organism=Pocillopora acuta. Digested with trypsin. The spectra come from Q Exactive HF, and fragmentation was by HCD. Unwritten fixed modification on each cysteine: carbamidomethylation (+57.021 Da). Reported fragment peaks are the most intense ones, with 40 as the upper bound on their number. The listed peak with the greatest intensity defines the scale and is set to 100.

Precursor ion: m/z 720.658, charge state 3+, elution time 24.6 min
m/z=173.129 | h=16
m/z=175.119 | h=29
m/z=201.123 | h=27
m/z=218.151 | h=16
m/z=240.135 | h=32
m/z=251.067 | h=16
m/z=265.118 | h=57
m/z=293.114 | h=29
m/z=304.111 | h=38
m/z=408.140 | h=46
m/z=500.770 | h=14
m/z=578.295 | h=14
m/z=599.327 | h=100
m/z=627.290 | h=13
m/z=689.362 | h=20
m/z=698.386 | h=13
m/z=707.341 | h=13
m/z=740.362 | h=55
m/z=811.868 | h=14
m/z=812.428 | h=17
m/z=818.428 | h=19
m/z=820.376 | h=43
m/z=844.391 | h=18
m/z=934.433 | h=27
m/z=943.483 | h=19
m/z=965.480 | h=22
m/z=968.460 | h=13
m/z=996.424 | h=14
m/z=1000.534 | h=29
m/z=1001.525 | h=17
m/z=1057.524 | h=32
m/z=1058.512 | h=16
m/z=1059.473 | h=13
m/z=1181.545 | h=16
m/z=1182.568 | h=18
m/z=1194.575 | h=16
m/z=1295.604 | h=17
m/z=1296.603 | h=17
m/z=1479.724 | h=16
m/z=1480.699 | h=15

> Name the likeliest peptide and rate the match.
{"YEDICPSTHNMNVPNVNR": 0.99}

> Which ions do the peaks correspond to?
- 599.327: y5
- 265.118: a2
- 740.362: y13^2
- 408.140: b3
- 820.376: y14^2
- 1057.524: y9
- 175.119: y1
- 293.114: b2
- 934.433: y16^2
- 943.483: y8
- 812.428: y7
- 1194.575: y10
- 1479.724: y13
- 811.868: y14-NH3^2
- 698.386: y6

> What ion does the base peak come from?
For m/z 599.327, the assignment is y5: the last 5 residues (PNVNR), charge 1+.

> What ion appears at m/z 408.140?
Assignment for m/z 408.140: b3, i.e. the first 3 residues (YED), charge 1+.